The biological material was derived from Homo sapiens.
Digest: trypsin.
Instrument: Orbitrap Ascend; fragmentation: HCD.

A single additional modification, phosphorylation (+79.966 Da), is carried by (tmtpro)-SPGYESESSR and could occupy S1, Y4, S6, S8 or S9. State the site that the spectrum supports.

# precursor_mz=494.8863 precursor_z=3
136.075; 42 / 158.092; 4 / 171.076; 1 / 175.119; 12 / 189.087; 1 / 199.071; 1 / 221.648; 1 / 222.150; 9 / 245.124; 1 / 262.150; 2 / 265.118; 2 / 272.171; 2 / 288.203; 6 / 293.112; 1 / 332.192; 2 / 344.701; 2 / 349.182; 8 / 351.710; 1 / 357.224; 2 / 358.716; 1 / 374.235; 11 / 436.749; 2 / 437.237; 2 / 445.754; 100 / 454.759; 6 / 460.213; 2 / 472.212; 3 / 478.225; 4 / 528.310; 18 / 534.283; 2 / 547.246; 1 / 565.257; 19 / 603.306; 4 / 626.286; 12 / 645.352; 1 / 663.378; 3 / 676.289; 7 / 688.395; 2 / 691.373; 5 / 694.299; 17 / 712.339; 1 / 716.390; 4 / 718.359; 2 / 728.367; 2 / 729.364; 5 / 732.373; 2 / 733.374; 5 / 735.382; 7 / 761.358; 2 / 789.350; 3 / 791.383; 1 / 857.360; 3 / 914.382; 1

ion(s): b1 at 472.212, b3 at 626.286 and y7 at 857.360 | fits: S1 | does not fit: Y4. Checked against y5 at 565.257, b3 at 626.286 and y6 at 694.299: S1 fits, no fit for S6. y5 at 565.257, b3 at 626.286 and y6 at 694.299 can be explained by S1 but not by S8. (tmtpro)-S(ph)PGYESESSR, with S1 as the site.

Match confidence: high
Ion assignments:
136.075 imm. Y
158.092 y1-17
175.119 y1
245.124 y2-17
262.150 y2
265.118 YE-28 internal
293.112 YE internal
349.182 y3
460.213 y4-18
472.212 b1
478.225 y4
528.310 b3-98
547.246 y5-18
565.257 y5
626.286 b3
676.289 y6-18
691.373 b4-98
694.299 y6
761.358 a4
789.350 b4
857.360 y7
914.382 y8